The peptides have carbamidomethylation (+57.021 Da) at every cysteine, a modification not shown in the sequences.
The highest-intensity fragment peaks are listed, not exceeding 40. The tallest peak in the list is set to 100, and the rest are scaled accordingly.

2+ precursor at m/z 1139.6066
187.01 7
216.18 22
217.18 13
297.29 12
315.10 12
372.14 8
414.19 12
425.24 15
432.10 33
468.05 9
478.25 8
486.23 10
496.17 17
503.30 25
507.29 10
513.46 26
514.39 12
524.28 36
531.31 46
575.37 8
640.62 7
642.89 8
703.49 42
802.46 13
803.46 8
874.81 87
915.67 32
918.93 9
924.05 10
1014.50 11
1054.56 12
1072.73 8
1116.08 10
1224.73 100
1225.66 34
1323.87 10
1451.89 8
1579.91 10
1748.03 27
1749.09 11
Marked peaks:
| m/z | ion |
|---|---|
| 575.37 | y5 |
| 703.49 | y7 +GA |
| 802.46 | y8 +V |
| 915.67 | y9 +L |
| 1014.50 | y10 +V |
| 1224.73 | y12 +PL |
| 1323.87 | y13 +V |
| 1451.89 | y14 +Q |
| 1579.91 | y16 +GA |
| 1748.03 | y18 +PA |
| 874.81 | y18++ |
| 924.05 | y19++ +V |
| 217.18 | b2 +SE |
| 432.10 | b4 +TN |
| 531.31 | b5 +V |
| 1054.56 | b11 |
| 414.19 | b4-H2O |
| 503.30 | a5 |
| 803.46 | y8 13C |
| 1225.66 | y12 13C |
| 1749.09 | y18 13C |
Hits:
* SETNVPAGAQVPLVLVGADEGVR	0.99
PTMs: none
Chemical formula: C98H164N28O34
Mass error: +1.0 ppm
Matched intensity: 69%
Protein's organism: Methylorubrum extorquens

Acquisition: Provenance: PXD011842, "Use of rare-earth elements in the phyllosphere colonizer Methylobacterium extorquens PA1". Taxonomy: Methylorubrum extorquens PA1. Sample details: strain: PA1; material: bacterial cells. The sample was digested using trypsin. The measurements used Orbitrap Fusion as the mass spectrometer and HCD for fragmentation. Fragment tolerance: 0.5 m/z.